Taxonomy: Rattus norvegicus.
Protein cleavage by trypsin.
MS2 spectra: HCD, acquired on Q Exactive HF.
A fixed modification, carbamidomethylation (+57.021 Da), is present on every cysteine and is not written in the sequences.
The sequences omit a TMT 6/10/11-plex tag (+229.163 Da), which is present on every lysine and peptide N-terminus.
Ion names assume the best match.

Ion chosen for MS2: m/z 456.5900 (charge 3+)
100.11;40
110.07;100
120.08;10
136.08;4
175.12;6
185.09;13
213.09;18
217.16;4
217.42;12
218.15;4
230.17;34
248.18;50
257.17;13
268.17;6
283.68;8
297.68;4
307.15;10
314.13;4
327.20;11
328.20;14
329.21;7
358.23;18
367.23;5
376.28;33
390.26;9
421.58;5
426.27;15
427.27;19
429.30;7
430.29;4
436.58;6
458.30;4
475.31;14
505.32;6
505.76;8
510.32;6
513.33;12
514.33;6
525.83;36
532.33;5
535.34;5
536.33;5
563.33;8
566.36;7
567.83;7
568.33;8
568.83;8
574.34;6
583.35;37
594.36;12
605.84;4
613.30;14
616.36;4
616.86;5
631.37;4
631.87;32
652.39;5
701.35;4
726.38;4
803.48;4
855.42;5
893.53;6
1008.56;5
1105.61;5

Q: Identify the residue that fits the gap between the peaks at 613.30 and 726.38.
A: The residue mass of leucine or isoleucine (L/I) is 113.08, which matches the gap of 113.08.

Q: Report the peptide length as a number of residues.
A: Residue count: 7.

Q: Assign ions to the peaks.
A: 376.28 [y1 +K], 513.33 [y2 +H], 257.17 [y2(2+)], 367.23 [b1 +H], 613.30 [b3 +MD], 307.15 [b3(2+)], 726.38 [b4 +L], 855.42 [b5 +E], 110.07 [imm H], 230.17 [intact tag]

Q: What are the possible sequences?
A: HMDLEHK
Probability correct: 98%